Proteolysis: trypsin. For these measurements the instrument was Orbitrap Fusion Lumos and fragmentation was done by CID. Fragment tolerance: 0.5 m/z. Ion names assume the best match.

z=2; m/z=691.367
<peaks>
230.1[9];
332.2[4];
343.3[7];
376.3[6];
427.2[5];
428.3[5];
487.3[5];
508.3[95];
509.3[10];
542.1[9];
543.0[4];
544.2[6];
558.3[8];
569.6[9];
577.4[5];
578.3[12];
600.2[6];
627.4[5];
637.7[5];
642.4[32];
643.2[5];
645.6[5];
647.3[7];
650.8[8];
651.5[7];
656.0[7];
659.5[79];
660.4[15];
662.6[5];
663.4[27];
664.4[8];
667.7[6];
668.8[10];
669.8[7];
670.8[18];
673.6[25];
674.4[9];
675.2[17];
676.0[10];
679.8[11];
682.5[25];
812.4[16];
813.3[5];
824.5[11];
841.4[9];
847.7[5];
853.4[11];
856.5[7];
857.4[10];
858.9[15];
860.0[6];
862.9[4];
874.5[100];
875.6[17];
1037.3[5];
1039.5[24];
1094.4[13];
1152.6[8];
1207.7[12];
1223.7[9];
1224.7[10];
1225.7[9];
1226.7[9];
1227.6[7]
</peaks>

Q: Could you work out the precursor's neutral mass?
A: (m/z − 1.00728) × 2 = 1380.719 Da.

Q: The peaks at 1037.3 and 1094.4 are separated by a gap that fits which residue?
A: A gap of 57.1 fits glycine (G), residue mass 57.0.

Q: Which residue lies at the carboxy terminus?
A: Arginine, symbol R.

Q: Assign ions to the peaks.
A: {"b8": 874.5, "y4": 508.3, "precursor-18(2+)": 682.5, "y11": 1039.5, "b8 13C": 875.6, "b10": 1094.4, "b11": 1207.7, "y8": 824.5, "y4 13C": 509.3, "b4": 558.3, "b1": 343.3, "b8-18": 856.5, "b3": 487.3, "b9": 1037.3}

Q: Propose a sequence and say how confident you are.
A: (+229.16)-LGSAGGSDYGLR
Assignment confidence: 99%
Other contenders: -

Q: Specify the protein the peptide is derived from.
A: Protein unc-45 homolog B (Unc45b, Q8CGY6), residues 489 to 500.

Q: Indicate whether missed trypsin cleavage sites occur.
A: It has none.

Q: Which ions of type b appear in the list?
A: b1, b3, b4, b8, b9, b10 and b11.